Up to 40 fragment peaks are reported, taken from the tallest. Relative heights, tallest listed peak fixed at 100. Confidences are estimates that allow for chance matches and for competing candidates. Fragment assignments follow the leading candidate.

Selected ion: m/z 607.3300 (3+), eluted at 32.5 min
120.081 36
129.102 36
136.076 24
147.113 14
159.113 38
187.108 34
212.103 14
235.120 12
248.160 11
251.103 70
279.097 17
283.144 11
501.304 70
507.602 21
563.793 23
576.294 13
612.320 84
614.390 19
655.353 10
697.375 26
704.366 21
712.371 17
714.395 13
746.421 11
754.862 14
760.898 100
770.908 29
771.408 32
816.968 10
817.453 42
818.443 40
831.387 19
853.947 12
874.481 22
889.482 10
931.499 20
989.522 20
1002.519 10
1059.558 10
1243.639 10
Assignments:
* 147.113 = y1
* 248.160 = y2
* 501.304 = y5
* 614.390 = y6
* 818.443 = y8
* 889.482 = y9
* 853.947 = y16^2
* 746.421 = b6
* 817.453 = b7
* 931.499 = b8
* 1059.558 = b10
* 129.102 = y1-H2O
* 120.081 = imm(F)
Peptide matches:
#1 ISFRELANAGM(+15.99)IPGVTK: 99%
PTMs: oxidation on M11 | Chemical formula: C80H134N22O24S | Precursor error: +1.1 ppm | Bonds covered: 10 of 16 | Protein match: Small ribosomal subunit protein uS14 (rpsN, B2UP25) | Measured neutral mass: 1818.968 Da | Residues whose order the peaks leave open: S2-L6, P13-V15

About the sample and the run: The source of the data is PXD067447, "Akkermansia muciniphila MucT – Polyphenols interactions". The analysed material came from Akkermansia muciniphila ATCC BAA-835. Conditions of this sample: strain: MucT (ATCC BAA-835); material: cells; medium: basal medium; treatment: vehicle control; time: 12 h. Protein cleavage by trypsin. Precursors were fragmented using HCD; instrument: Orbitrap Exploris 480.